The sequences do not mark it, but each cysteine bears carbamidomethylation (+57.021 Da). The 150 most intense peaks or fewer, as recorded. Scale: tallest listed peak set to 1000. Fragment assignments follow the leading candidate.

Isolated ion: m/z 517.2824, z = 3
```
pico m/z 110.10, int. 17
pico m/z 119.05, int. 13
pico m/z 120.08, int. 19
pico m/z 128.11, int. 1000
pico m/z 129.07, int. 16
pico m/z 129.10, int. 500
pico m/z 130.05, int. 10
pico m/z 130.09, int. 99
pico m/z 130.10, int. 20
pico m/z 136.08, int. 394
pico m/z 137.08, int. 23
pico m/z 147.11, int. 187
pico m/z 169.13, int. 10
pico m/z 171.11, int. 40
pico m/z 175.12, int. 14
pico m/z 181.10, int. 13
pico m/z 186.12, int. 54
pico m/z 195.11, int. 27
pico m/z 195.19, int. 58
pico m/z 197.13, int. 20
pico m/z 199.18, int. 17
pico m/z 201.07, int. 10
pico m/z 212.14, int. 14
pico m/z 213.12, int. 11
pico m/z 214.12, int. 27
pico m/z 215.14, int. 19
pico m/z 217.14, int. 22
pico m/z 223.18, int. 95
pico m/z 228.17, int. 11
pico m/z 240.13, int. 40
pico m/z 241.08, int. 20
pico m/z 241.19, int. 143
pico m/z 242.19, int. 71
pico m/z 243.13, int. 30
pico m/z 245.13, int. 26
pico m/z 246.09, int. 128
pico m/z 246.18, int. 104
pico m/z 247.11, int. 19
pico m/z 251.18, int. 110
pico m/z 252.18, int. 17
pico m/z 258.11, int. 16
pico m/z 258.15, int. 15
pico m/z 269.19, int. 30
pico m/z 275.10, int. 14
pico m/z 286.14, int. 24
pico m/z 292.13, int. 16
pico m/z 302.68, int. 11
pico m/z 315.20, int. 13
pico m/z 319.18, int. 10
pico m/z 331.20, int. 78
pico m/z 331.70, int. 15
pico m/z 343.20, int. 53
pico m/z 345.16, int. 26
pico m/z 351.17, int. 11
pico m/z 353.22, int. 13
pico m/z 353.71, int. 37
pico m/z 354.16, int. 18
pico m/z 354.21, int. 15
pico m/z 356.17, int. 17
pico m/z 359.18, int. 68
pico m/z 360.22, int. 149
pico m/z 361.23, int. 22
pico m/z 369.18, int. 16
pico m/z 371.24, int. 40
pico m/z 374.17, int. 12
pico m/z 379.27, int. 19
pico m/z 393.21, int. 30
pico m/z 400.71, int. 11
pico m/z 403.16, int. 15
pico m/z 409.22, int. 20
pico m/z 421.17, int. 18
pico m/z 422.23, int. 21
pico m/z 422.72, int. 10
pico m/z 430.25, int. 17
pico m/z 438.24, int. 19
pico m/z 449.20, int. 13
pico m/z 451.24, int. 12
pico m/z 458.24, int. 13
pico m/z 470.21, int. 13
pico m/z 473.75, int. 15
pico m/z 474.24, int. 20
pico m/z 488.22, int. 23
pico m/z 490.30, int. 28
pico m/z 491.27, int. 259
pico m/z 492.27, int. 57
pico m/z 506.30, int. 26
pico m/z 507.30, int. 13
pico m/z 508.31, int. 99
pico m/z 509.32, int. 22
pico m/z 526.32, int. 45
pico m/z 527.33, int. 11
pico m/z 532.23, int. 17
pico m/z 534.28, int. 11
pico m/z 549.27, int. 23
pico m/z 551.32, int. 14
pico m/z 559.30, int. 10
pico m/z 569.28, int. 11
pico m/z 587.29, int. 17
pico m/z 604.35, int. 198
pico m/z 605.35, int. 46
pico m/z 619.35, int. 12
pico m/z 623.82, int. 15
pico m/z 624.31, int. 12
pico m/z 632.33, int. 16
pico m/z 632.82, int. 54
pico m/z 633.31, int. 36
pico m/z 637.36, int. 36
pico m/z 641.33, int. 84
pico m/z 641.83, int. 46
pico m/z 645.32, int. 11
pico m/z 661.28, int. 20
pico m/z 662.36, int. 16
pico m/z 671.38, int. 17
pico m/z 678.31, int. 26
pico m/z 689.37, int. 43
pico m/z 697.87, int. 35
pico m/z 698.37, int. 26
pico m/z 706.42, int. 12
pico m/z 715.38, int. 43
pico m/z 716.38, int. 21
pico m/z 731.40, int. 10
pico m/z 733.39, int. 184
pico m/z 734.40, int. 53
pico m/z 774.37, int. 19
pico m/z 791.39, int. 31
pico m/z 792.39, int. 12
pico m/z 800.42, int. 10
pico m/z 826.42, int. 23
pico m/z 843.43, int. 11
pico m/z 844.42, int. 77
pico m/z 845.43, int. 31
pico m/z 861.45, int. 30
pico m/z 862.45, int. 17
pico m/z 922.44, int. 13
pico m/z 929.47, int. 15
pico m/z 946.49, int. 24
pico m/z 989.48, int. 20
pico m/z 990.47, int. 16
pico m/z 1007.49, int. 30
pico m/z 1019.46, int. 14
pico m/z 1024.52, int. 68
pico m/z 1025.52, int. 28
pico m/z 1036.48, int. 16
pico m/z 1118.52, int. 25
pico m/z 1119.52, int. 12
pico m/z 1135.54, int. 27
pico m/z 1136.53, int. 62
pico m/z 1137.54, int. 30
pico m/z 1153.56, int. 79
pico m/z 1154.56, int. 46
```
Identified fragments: 147.11 y_1 +K, 246.18 y_2 +V, 360.22 y_3 +N, 491.27 y_4 +M, 604.35 y_5 +L, 302.68 y_5^2, 733.39 y_6 +E, 861.45 y_7 +Q, 1024.52 y_8 +Y, 1153.56 y_9 +E, 641.33 y_10^2 +K, 697.87 y_11^2 +L, 269.19 b_2 +(ac)-LL, 526.32 b_4 +KE, 946.49 b_7 +YQE, 473.75 b_7^2, 129.10 y_1-H2O, 130.09 y_1-NH3, 228.17 y_2-H2O, 343.20 y_3-NH3, 474.24 y_4-NH3, 715.38 y_6-H2O, 844.42 y_7-NH3, 422.23 y_7-H2O^2, 1007.49 y_8-NH3, 1135.54 y_9-H2O, 1136.53 y_9-NH3, 632.33 y_10-H2O^2, 632.82 y_10-NH3^2, 251.18 b_2-H2O, 379.27 b_3-H2O, 508.31 b_4-H2O, 671.38 b_5-H2O, 800.42 b_6-NH3, 400.71 b_6-NH3^2, 929.47 b_7-NH3, 128.11 a_1, 241.19 a_2, 186.12 int NV-CO, 214.12 int NV, 215.14 int EL-CO, 217.14 int LM-CO, 240.13 int KE-H2O, 242.19 int LK, 243.13 int EL, 245.13 int LM, 246.09 int MN, 258.11 int QE, 258.15 int KE, 292.13 int YQ, 345.16 int MNV, 356.17 int ELM-H2O, 359.18 int LMN, 374.17 int ELM, 403.16 int EYQ-H2O, 421.17 int EYQ, 458.24 int LMNV, 488.22 int ELMN, 549.27 int KEYQ, 136.08 immonium Y, 130.10 y_1-H2O M+1, 137.08 immonium Y M+1, 252.18 b_2-H2O M+1, 361.23 y_3 M+1, 422.72 y_7-H2O^2 M+1, 492.27 y_4 M+1, 509.32 b_4-H2O M+1, 527.33 b_4 M+1, 605.35 y_5 M+1, 641.83 y_10^2 M+1, 716.38 y_6-H2O M+1, 734.40 y_6 M+1, 845.43 y_7-NH3 M+1, 862.45 y_7 M+1, 1025.52 y_8 M+1, 1137.54 y_9-NH3 M+1, 1154.56 y_9 M+1
Possible peptides: {"(ac)-LLKEYQELMNVK": "90%"}
Modified residues: acetylation on the N-terminus; Chemical formula: C70H116N16O21S; Backbone bonds with an ion: 11 of 11; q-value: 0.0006; Residues whose order the peaks leave open: none

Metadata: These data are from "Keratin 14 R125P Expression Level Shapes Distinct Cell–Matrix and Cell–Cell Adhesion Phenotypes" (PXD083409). The sample originates from Homo sapiens. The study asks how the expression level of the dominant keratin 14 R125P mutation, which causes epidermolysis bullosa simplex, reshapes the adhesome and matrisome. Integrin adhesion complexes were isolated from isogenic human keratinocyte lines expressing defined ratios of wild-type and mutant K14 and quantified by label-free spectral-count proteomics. Conditions of this sample: material: integrin adhesion complexes from keratinocytes; time: 72 h culture; extract: DTBP-crosslinked integrin adhesion complex isolation, in-gel trypsin digestion. Protease for the digest: trypsin. What were the spectra measured on? Q Exactive HF.